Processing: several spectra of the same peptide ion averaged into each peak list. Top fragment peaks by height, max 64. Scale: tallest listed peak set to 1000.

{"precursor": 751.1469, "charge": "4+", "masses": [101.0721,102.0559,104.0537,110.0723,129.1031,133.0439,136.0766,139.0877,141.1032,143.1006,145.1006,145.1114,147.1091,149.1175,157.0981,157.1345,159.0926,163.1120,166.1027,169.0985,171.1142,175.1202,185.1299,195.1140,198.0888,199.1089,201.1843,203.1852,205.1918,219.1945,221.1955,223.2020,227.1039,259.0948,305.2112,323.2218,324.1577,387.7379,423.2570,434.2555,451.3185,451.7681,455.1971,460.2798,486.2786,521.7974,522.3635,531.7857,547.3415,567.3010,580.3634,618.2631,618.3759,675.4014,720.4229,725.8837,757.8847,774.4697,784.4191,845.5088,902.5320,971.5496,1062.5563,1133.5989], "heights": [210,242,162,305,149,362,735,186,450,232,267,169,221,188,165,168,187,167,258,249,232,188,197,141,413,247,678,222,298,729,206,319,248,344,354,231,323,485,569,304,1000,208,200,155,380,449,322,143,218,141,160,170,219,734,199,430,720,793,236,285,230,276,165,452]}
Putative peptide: [iTRAQ8plex]-ELAGVAGC[Carbamidomethyl]AVAIAPPEMYIDM[Oxidation]AK[iTRAQ8plex] (95%)
Modifications: an iTRAQ 8-plex tag on the N-terminus, carbamidomethylation on C8, oxidation on M21 and an iTRAQ 8-plex tag on K23
Molecular formula: C118[13C]14H217N31[15N]2O39S3
Theoretical neutral mass: 3000.5584 Da
Matched intensity: 44%
Cleavages seen: 13 of 22
From protein: Triosephosphate isomerase (tpiA, P0A858)
Organism: Escherichia coli
Order not shown by the fragments: V10-A13, P14-I19, D20-M21
What each peak is: {"451.3185": "y1+", "522.3635": "y2+", "784.4191": "y4+", "757.8847": "y10++", "434.2555": "b1+", "547.3415": "b2+", "618.3759": "b3+", "675.4014": "b4+", "774.4697": "b5+", "845.5088": "b6+", "902.5320": "b7+", "1062.5563": "b8+", "1133.5989": "b9+", "720.4229": "y4-CH4SO+", "725.8837": "y10-CH4SO++", "324.1577": "int. PPE", "455.1971": "int. PPEM", "618.2631": "int. PPEMY", "102.0559": "imm. E", "104.0537": "imm. M", "133.0439": "imm. C(cam)", "136.0766": "imm. Y", "305.2112": "tag ion"}

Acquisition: The sample analysed here came from Escherichia coli. Precursor fragmentation: HCD.